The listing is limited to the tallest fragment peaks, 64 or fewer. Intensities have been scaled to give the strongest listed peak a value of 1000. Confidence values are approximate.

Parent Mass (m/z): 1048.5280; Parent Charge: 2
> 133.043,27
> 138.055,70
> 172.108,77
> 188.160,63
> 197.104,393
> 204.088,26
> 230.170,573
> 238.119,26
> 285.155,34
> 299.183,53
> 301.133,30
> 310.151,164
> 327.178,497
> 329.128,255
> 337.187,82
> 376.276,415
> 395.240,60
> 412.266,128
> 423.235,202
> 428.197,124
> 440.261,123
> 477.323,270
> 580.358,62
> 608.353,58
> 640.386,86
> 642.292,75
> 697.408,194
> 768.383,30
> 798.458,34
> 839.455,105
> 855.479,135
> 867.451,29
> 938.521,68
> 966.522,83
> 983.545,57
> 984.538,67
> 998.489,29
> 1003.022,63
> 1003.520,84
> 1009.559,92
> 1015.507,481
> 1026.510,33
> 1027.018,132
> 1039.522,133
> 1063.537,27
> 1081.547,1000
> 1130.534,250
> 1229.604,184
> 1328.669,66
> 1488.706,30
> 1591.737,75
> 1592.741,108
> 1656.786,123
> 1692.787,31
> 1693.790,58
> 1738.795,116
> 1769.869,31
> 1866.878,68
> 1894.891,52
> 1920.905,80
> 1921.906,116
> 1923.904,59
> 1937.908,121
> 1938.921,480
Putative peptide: (+42.01)-AGRLPAC(+57.02)VVDC(+57.02)GTGYTK(+229.16) (near certain)
Formula: C86[13C]4H147N24[15N]O28S2
Theoretical neutral mass: 2095.0393 Da
Matched intensity: 69%
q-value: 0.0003
From protein: Actin-related protein 3 (ACTR3, P61158)
Peak assignments: 1081.547 [b10], 230.170 [tag ion], 327.178 [b3], 1015.507 [y7], 376.276 [y1], 477.323 [y2], 329.128 [internal-PAC(+57.02)], 1130.534 [y8], 423.235 [b4-17], 697.408 [y4], 1229.604 [y9], 310.151 [b3-17], 855.479 [y6], 1039.522 [p-18^2+], 412.266 [a4], 428.197 [internal-PAC(+57.02)V], 1656.786 [y13], 440.261 [b4], 839.455 [a8], 640.386 [y3], 966.522 [b9], 642.292 [internal-PAC(+57.02)VVD], 938.521 [a9], 1328.669 [y10], 580.358 [a6], 608.353 [b6], 299.183 [a3], 798.458 [y5], 1769.869 [y14], 1488.706 [y11], 768.383 [b7], 998.489 [y7-17], 867.451 [b8], 1063.537 [b10-18], 133.043 [imm. C(cam)]

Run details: The material is from Homo sapiens. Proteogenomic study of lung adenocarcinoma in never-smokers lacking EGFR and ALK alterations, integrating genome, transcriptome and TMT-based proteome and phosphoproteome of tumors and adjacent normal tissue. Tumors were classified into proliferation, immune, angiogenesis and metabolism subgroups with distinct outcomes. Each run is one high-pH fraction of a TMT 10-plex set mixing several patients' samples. enzyme=trypsin. Recorded with HCD fragmentation (instrument: Q Exactive).